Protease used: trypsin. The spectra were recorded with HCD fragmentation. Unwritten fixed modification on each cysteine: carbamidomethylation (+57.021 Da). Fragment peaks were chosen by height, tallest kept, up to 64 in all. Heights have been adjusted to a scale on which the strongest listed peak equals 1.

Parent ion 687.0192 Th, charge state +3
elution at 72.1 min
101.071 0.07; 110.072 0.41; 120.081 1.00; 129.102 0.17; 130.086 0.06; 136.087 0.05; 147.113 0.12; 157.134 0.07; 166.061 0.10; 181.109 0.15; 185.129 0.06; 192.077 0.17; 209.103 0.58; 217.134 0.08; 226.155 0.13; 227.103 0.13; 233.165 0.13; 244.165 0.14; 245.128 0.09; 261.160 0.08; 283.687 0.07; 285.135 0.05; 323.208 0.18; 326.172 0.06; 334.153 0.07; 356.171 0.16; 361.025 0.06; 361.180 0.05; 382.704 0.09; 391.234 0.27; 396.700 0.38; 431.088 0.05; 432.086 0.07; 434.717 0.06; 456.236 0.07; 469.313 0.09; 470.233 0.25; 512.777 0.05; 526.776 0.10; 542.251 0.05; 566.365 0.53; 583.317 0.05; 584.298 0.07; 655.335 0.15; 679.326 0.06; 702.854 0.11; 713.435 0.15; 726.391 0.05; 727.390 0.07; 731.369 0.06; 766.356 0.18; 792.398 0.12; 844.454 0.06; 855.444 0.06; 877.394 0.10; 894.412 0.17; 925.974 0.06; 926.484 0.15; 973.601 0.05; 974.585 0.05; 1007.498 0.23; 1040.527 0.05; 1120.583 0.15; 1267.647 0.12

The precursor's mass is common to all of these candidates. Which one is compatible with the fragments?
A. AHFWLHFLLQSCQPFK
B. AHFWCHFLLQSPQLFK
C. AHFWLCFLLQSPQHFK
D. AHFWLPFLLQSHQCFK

A: AHFWLHFLLQSCQPFK. Counting the matched b and y ions gives 19 for A, 5 for B, 7 for C and 7 for D.

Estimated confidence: probable, 95%
Peak annotations:
120.08 immonium F
209.10 b2
110.07 immonium H
396.70 b6++
391.23 y3
470.23 b7++
1007.50 y8
766.36 y6
894.41 y7
129.10 y1-H2O
356.17 b3
1120.58 y9
181.11 a2
655.34 b5
233.17 internal FL-CO
1267.65 y10
792.40 b6
147.11 y1
702.85 y11++
877.39 y7-NH3
526.78 b8++
245.13 internal PF
217.13 internal PF-CO
261.16 internal FL
334.15 internal FW
584.30 internal HFWL
101.07 immonium Q
679.33 y5
130.09 y1-NH3
925.97 y14++
583.32 b9++
542.25 b4
285.14 internal HF